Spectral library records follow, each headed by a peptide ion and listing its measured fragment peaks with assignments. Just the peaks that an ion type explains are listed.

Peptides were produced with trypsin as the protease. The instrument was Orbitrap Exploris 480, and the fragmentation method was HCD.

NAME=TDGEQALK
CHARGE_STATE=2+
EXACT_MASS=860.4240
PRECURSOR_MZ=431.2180
1. 129.102: 81 <y1-H2O>
2. 130.086: 42 <y1-NH3>
3. 147.112: 81 <y1>
4. 189.087: 54 <a2>
5. 199.071: 8 <b2-H2O>
6. 217.082: 44 <b2>
7. 256.092: 6 <b3-H2O>
8. 260.197: 23 <y2>
9. 274.104: 5 <b3>
10. 313.186: 7 <int QAL>
11. 315.129: 21 <int GEQ>
12. 329.145: 6 <int EQA>
13. 331.234: 24 <y3>
14. 386.166: 29 <int GEQA>
15. 442.264: 12 <y4-NH3>
16. 459.291: 17 <y4>
17. 588.334: 7 <y5>
18. 645.356: 100 <y6>
19. 742.372: 13 <y7-H2O>
20. 760.383: 72 <y7>
Certainty: 99%

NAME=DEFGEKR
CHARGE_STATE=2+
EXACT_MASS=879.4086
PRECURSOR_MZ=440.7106
1. 112.087: 2 <immonium R-NH3>
2. 120.081: 69 <immonium F>
3. 157.109: 1 <y1-H2O>
4. 175.119: 26 <y1>
5. 177.102: 2 <int FG-CO>
6. 187.071: 2 <int GE>
7. 205.097: 3 <int FG>
8. 217.082: 76 <a2>
9. 245.077: 44 <b2>
10. 245.142: 4 <y4 2+>
11. 286.188: 3 <y2-NH3>
12. 303.214: 35 <y2>
13. 318.676: 57 <y5 2+>
14. 334.139: 2 <int EFG>
15. 374.192: 24 <y6-H2O 2+>
16. 383.197: 7 <y6 2+>
17. 392.144: 2 <b3>
18. 431.706: 3 <prec-H2O 2+>
19. 432.202: 4 <prec-NH3 2+>
20. 432.255: 8 <y3>
21. 471.265: 3 <y4-H2O>
22. 472.251: 6 <y4-NH3>
23. 489.277: 87 <y4>
24. 618.337: 1 <y5-H2O>
25. 619.321: 6 <y5-NH3>
26. 636.346: 100 <y5>
27. 747.380: 2 <y6-H2O>
28. 765.389: 3 <y6>
Certainty: 99%